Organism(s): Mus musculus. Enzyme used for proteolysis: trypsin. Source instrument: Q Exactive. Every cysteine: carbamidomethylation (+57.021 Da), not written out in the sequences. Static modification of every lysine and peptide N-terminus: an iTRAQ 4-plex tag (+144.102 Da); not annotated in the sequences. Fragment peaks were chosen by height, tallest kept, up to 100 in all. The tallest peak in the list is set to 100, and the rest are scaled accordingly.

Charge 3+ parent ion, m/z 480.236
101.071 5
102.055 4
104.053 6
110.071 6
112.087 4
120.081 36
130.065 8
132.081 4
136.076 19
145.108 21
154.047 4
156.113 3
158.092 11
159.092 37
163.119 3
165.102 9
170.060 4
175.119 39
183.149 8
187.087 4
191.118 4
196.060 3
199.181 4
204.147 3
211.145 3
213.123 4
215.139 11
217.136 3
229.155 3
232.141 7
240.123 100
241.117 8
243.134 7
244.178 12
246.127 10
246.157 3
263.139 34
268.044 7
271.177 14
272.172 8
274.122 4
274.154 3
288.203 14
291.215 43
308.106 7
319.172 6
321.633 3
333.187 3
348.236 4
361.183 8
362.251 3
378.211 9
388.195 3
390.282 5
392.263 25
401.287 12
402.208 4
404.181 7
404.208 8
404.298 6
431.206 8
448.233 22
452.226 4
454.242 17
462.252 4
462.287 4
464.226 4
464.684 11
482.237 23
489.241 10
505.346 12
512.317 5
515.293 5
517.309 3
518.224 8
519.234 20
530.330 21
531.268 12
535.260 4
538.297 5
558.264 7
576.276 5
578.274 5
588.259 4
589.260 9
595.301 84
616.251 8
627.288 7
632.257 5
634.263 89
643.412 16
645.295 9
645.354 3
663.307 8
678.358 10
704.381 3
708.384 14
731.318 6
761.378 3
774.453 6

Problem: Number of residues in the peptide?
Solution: Number of residues: 10.

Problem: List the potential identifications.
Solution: VCDDPLFCLR
Confidence: 99%

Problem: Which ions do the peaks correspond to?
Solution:
imm. R-NH3	112.09
imm. F	120.08
whole tag	145.11
y1-NH3	158.09
y1	175.12
b1	244.18
y2-NH3	271.18
y2	288.20
b2	404.21
y3-NH3	431.21
y3	448.23
y7-NH3^2	452.23
b3	519.23
y4-NH3	578.27
y9-H2O^2	589.26
y4	595.30
b4-H2O	616.25
b4	634.26
y5	708.38
b5	731.32

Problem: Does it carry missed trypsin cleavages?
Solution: No.

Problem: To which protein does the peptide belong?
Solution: Dynein axonemal intermediate chain 2 (Dnai2, A2AC93), residues 450 to 459.